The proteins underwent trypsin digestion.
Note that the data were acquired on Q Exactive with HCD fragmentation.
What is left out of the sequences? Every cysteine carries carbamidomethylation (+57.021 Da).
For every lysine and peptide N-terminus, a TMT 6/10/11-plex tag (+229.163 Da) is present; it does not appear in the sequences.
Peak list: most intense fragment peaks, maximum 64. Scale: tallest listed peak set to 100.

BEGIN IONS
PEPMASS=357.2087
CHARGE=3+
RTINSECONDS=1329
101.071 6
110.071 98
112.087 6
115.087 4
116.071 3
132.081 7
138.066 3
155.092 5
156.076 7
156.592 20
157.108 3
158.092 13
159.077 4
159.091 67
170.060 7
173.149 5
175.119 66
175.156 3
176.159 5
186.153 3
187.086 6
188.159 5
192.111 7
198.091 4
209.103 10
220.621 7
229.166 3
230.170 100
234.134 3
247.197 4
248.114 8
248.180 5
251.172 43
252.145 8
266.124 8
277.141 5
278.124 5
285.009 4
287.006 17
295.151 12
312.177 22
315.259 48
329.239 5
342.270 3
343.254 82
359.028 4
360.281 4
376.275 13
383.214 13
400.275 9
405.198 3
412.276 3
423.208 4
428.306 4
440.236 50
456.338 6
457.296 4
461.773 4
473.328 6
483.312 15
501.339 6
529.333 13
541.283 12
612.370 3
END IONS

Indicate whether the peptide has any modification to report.
No.

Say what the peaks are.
[(230.170, "cleaved tag"), (110.071, "immonium H"), (343.254, "b1"), (159.091, "immonium W"), (175.119, "y1"), (440.236, "y4"), (315.259, "a1"), (312.177, "y2"), (156.592, "y2(2+)"), (383.214, "y3"), (158.092, "y1-NH3"), (529.333, "b2"), (541.283, "y5"), (295.151, "y2-NH3"), (209.103, "AH internal"), (266.124, "GAH internal"), (192.111, "y3(2+)"), (220.621, "y4(2+)"), (501.339, "a2"), (112.087, "immonium R-NH3"), (423.208, "y4-NH3"), (159.077, "TG internal"), (612.370, "b3-H2O"), (157.108, "y1-H2O")]

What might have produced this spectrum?
LWTGAHR
Estimated confidence: 0.99
Other contenders: none

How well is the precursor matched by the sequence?
+1.0 ppm, based on a calculated m/z of 357.2083.

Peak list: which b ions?
b1 and b2.

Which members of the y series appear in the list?
y1, y2, y3, y4 and y5.